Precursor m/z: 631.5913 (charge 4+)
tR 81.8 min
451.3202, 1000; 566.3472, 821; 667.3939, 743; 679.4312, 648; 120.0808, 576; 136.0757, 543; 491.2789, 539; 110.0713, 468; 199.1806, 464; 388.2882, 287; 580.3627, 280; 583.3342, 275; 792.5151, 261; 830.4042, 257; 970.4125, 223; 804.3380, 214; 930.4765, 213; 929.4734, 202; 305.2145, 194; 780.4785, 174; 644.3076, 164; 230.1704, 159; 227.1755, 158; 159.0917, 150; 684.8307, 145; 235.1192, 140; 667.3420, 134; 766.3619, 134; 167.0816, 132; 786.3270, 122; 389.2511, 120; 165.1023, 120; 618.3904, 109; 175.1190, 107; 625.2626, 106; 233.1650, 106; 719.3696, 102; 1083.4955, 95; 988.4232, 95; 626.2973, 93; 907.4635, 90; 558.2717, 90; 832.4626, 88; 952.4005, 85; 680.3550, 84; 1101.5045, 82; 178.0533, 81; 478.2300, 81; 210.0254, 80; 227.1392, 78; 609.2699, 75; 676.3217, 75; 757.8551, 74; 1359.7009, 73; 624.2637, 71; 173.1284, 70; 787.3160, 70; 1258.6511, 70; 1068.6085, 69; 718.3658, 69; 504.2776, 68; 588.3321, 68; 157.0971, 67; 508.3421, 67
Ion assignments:
* 120.0808 = imm. F
* 136.0757 = imm. Y
* 305.2145 = intact tag
* 451.3202 = y1
* 580.3627 = y2
* 618.3904 = b3
* 667.3939 = y3
* 676.3217 = b9-NH3^2
* 684.8307 = b9^2
* 757.8551 = b10-NH3^2
* 766.3619 = b10^2
* 780.4785 = y4
* 907.4635 = b5
Assignment: GQK(+304.21)C(+57.02)EFQDAYVLLSEK(+304.21) (near certain, 99%)
Modifications: a TMTpro tag on K3, carbamidomethylation on C4 and a TMTpro tag on K16
Chemical formula: C100[13C]14H181N23[15N]4O34S
Mass error: +1.0 ppm
Cleavages seen: 8 of 15
Protein: 60 kDa heat shock protein, mitochondrial (Hspd1, P63038)
Residues: 234-249
Precursor neutral mass: 2522.336 Da

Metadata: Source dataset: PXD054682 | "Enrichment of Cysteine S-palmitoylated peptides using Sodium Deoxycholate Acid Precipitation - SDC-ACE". Species listed for the study: Acyrthosiphon pisum and Mus musculus. Experimental condition: material: tissue membrane protein fraction (pooled TMT mix of six tissues); tmt channels: kidney, heart, brain, liver, brown adipose tissue, white adipose tissue (2 replicates each), tissue mixture; extract: SDC-ACE enriched de-palmitoylated peptides; method: TMTpro labelling, high pH RP fractionation, Orbitrap Exploris 480, HCD; fraction: high pH fraction 05. Digestion of the proteins employed trypsin. Fragmented using HCD.